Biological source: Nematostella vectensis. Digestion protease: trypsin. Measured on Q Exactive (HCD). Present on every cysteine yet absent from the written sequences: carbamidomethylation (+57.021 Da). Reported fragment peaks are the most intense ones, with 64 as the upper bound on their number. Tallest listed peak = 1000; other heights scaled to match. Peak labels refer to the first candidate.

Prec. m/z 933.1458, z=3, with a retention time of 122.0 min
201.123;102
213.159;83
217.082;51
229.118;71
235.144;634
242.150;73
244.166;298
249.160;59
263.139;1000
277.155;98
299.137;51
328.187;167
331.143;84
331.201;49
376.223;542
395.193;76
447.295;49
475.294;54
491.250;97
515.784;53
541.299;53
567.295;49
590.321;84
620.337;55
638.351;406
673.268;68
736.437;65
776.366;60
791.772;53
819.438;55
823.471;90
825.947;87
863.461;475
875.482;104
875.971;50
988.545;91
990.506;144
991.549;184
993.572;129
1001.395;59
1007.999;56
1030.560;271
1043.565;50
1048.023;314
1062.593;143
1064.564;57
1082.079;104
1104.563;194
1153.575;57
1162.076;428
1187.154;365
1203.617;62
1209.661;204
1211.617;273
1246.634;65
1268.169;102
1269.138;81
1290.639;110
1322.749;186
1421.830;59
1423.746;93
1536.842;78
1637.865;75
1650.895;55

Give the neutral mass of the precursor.
2796.416 Da, obtained as 3 × (m/z − 1.00728).

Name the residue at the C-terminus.
Lysine [K].

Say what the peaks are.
[(263.139, "b2"), (235.144, "a2"), (376.223, "b3"), (863.461, "y8"), (1162.076, "y21^2+"), (638.351, "y6"), (1048.023, "y19^2+"), (244.166, "y2"), (1211.617, "y22^2+"), (1209.661, "y11"), (1104.563, "y20^2+"), (1322.749, "y12"), (991.549, "y9"), (328.187, "int LVD"), (990.506, "y18^2+"), (1062.593, "y10"), (875.482, "y16^2+"), (201.123, "int DI-28"), (277.155, "int YL"), (491.250, "int YLVD"), (825.947, "y15^2+"), (590.321, "b5"), (213.159, "int LV"), (1269.138, "b23-17^2+"), (1536.842, "y14"), (395.193, "int PPAE"), (229.118, "int DI"), (249.160, "int YL-28"), (1421.830, "y13"), (1153.575, "y21-17^2+"), (1007.999, "b18-17^2+"), (620.337, "y6-18"), (1650.895, "y15"), (475.294, "b4"), (541.299, "y5"), (447.295, "a4")]

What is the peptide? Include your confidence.
VYLVDIDDDVNDVLFAKPQPPAEPK
P(correct): 99%

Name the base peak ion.
The m/z 263.139 peak is b2, meaning the first 2 residues (VY), charge 1+.